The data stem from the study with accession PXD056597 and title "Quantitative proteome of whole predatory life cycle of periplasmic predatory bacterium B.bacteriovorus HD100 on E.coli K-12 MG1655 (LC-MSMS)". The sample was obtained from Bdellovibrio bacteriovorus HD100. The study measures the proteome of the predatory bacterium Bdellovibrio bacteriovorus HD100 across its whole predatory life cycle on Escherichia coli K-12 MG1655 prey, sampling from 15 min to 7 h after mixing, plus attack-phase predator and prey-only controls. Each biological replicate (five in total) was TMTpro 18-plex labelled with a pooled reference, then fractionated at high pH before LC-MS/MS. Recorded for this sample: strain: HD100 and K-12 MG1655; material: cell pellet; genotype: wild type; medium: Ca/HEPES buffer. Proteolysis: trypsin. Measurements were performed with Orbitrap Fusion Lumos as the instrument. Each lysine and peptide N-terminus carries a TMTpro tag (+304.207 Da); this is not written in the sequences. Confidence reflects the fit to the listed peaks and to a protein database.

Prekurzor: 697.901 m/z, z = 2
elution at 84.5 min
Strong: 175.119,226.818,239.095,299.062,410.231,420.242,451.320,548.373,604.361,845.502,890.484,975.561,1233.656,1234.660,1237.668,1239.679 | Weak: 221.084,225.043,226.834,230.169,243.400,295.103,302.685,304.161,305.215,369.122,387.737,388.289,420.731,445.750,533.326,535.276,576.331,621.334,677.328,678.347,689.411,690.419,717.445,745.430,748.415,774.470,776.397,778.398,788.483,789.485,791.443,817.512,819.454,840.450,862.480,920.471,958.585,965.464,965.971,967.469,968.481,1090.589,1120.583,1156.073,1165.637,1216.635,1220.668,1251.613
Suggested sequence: DIALGALFDR
Estimated confidence: 99%
Other possibilities: none close
Modifications: only the fixed ones
Molecular formula: C57[13C]7H104N14[15N]2O18
Monoisotopic mass: 1393.7890 Da
Source protein: Probable lipid II flippase MurJ (murJ, Q8VNZ2)
Protein positions: 37-46
Measured neutral mass: 1393.787 Da
Residues the ladder does not order: F8-D9
Matched peaks:
175.119	y1
305.215	tag ion
420.242	b1
533.326	b2
604.361	b3
621.334	y5
678.347	y6
717.445	b4
774.470	b5
791.443	y7
817.512	a6
845.502	b6
862.480	y8
958.585	b7
975.561	y9
1220.668	b9